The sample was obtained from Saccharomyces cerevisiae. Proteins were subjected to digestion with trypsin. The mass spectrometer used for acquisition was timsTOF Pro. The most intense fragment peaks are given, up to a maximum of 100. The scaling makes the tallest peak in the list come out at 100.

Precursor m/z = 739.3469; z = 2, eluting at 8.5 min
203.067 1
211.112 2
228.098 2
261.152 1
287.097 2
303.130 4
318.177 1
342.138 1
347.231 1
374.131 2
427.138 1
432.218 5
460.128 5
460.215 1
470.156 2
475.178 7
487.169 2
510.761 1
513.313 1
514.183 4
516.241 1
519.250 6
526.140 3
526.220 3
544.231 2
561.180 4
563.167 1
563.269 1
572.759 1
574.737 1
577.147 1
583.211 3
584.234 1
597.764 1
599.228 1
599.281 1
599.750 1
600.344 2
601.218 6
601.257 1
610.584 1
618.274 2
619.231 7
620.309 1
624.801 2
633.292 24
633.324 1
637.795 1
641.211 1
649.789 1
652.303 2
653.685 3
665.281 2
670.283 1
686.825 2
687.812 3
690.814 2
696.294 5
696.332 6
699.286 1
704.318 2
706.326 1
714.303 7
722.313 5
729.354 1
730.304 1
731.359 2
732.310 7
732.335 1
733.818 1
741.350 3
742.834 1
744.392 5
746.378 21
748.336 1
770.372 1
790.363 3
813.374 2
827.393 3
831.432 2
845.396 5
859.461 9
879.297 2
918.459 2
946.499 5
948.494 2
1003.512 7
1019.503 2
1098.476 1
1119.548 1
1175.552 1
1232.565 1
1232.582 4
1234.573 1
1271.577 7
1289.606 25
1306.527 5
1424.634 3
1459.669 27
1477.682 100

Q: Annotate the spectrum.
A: y2+ +NK at 261.15, y3+ +G at 318.18, y4+ +N at 432.22, y5+ +S at 519.25, y6+ +N at 633.29, y7+ +I at 746.38, y8+ +I at 859.46, y9+ +S at 946.50, y10+ +G at 1003.51, y12+ +GD at 1175.55, y13+ +G at 1232.58, y14+ +G at 1289.61, b4+ at 303.13, b6+ +GD at 475.18, b8+ +GS at 619.23, b9+ +I at 732.31, b10+ +I at 845.40, y7-NH3+ at 729.35, y14-H2O+ at 1271.58, y15-H2O++ at 686.83, b3-H2O+ at 228.10, b5-H2O+ at 342.14, b7-H2O+ at 514.18, b8-H2O+ at 601.22, b9-H2O+ at 714.30, b10-H2O+ at 827.39, a9+ at 704.32, p+ at 1477.68, int. GGGD at 287.10

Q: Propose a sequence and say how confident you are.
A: STGGGDGSIINSNGNK
Probability correct: 0.99
Probable co-eluting peptide: DDNDTSSGSSPLQR, charge 2, m/z 739.82; its peaks: b4+ at 460.13, y4+ at 513.31, b5+ at 561.18, y5+ at 600.34, y7+ at 744.39, y8+ at 831.43, b9+ at 879.30, y9+ at 918.46, y10+ at 1019.50